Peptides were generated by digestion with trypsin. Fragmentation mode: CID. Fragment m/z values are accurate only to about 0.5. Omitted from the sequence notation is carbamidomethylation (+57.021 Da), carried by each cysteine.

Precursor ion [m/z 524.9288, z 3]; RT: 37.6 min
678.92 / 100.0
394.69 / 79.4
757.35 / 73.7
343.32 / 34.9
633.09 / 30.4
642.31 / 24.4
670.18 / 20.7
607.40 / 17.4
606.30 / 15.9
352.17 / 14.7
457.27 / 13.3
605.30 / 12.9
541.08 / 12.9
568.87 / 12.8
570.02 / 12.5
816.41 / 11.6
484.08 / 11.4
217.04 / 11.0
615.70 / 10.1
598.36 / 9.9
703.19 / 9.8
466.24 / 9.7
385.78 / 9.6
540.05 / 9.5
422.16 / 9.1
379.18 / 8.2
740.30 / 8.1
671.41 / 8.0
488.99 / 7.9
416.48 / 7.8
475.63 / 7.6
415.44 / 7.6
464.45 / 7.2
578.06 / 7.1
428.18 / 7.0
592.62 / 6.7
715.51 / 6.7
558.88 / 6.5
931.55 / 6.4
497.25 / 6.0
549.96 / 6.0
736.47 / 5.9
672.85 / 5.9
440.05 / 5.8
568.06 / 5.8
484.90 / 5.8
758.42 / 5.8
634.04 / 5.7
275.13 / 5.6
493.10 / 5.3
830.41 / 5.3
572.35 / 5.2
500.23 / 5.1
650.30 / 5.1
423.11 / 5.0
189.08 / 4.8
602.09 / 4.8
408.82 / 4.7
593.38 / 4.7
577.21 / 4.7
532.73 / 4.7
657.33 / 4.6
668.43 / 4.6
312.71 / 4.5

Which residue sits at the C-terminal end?
R, that is, arginine.

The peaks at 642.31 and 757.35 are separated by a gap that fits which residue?
Gap: 115.04 | Match: aspartate (D) | Residue mass: 115.03

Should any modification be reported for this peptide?
No.

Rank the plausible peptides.
TDFKNPIDQGNPAR
Chance of being right: 99%
Alternative assignments: none in contention

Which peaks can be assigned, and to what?
a2 189.08
b2 217.04
y3 343.32
b6^2+ 352.17
y7^2+ 379.18
b7^2+ 408.82
y4 457.27
b8^2+ 466.24
y9^2+ 484.08
y5-NH3 497.25
y10^2+ 541.08
b10^2+ 558.88
y11^2+ 605.30
b5 606.30
b11^2+ 615.70
y6 642.31
y12^2+ 678.92
b6 703.19
y13^2+ 736.47
y7-NH3 740.30
y7 757.35
y7 M+1 758.42
b7 816.41
b8 931.55

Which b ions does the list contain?
b2, b5, b6, b7, b8, b10 and b11.

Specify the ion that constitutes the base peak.
The peak at m/z 678.92 is the ion y12^2+, which here means the last 12 residues (FKNPIDQGNPAR), charge 2+.

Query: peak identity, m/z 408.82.
m/z 408.82 is b7^2+: the first 7 residues (TDFKNPI), charge 2+.

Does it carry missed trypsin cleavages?
1, after K4.